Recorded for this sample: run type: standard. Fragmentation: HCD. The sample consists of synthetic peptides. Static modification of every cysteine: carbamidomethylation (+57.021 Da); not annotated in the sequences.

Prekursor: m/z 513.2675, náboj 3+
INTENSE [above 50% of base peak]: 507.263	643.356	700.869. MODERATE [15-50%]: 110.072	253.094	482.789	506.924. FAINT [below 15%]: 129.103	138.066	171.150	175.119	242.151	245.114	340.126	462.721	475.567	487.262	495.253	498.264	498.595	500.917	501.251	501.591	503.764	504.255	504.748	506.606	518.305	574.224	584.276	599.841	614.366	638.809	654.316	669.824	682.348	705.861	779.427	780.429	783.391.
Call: HDSYAPPRPGTLAR
Conf.: 99%
Modified residues: none; Molecular formula: C67H104N22O20; Share of listed intensity explained: 69%; Bonds covered: 7 of 13
Ions assigned: Imm-H 110.072, y1 175.119, b2 253.094, b3 340.126, b8^2 462.721, y9^2 482.789, p-H2O^3 507.263, y10^2 518.305, b5 574.224, y11^2 599.841, y6 614.366, y12^2 643.356, b13^2 682.348, y13^2 700.869